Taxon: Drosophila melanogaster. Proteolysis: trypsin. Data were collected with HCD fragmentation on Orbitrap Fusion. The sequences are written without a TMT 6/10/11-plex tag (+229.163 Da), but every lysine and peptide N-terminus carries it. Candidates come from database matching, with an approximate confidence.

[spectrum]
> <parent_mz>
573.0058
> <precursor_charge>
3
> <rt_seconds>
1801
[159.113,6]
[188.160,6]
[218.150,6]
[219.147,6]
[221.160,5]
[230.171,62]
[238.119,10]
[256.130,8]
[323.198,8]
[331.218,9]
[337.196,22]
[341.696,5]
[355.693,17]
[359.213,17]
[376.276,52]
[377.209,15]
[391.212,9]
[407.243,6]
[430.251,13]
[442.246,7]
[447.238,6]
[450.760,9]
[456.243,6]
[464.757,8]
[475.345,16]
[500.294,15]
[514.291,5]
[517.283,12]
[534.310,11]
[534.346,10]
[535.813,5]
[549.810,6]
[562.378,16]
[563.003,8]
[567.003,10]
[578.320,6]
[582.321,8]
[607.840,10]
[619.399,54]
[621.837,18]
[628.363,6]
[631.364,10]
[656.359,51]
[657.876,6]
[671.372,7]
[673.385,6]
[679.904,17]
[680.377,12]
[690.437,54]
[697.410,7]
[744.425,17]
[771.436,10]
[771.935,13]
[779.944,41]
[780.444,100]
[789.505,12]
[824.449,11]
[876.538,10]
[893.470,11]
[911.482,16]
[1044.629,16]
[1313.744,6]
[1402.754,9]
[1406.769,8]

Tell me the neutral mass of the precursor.
1715.996 Da = 3 × (m/z − 1.00728).

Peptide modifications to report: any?
Nope.

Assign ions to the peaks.
* 230.171 = cleaved tag
* 619.399 = y(4)
* 690.437 = y(5)
* 376.276 = y(1)
* 656.359 = b(4)-NH3
* 337.196 = b(4)²⁺
* 621.837 = b(11)²⁺
* 679.904 = y(12)²⁺
* 359.213 = b(1)
* 1044.629 = y(9)
* 475.345 = y(2)
* 562.378 = y(3)
* 911.482 = b(7)-NH3
* 377.209 = b(5)-NH3²⁺
* 430.251 = b(2)
* 789.505 = y(6)
* 517.283 = b(3)
* 824.449 = b(6)-NH3
* 238.119 = internal PAS-H2O
* 876.538 = y(7)
* 567.003 = p-H2O³⁺
* 331.218 = a(1)
* 464.757 = b(7)²⁺
* 256.130 = internal PAS
* 671.372 = b(12)²⁺
* 456.243 = b(7)-NH3²⁺
* 549.810 = b(9)²⁺
* 578.320 = b(10)²⁺
* 673.385 = b(4)
* 514.291 = b(8)²⁺

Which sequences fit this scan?
EASRPASVAGSVK
Reliability: 99%

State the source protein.
Microtubule-associated protein futsch (futsch, Q9W596), residues 3437 to 3449.

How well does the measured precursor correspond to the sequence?
The m/z calculates to 573.0051, so the error is +1.2 ppm.

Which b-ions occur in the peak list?
b1, b2, b3, b4, b7, b8, b9, b10, b11 and b12.